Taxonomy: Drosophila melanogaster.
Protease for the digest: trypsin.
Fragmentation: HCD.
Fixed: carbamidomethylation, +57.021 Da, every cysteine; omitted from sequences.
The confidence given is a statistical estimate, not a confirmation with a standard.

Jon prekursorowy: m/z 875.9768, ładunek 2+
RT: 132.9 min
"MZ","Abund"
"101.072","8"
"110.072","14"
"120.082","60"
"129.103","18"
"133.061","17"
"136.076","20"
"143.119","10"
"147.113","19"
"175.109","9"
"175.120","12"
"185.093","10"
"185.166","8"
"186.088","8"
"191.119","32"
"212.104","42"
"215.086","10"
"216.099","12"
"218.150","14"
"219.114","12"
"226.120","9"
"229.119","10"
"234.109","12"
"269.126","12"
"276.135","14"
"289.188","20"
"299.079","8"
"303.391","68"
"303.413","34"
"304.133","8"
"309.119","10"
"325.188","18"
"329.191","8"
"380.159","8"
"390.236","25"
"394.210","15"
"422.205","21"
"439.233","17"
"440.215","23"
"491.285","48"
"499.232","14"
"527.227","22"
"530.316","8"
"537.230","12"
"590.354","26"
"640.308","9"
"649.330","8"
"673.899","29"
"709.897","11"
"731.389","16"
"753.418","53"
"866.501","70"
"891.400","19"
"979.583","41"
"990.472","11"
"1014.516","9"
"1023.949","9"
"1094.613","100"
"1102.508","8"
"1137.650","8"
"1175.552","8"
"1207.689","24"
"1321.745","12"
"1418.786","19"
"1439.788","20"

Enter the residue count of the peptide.
Number of residues: 17.

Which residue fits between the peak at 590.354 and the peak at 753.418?
Gap 163.064: tyrosine (Y), residue mass 163.063.

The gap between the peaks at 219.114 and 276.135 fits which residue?
The spacing of 57.021 matches glycine (G), whose residue mass is 57.021.

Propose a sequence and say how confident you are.
AFGGPNLDILYVTTAAK, 99%

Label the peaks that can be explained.
147.113: y_1, 218.150: y_2, 289.188: y_3, 390.236: y_4, 491.285: y_5, 590.354: y_6, 753.418: y_7, 866.501: y_8, 979.583: y_9, 1094.613: y_10, 1207.689: y_11, 1321.745: y_12, 1418.786: y_13, 709.897: y_13^2+, 219.114: b_2, 276.135: b_3, 129.103: y_1-H2O, 527.227: b_6-NH3, 640.308: b_7-NH3, 191.119: a_2, 212.104: internal PN, 229.119: internal LD, 269.126: internal GPN, 325.188: internal PNL, 440.215: internal PNLD, 120.082: immonium F, 136.076: immonium Y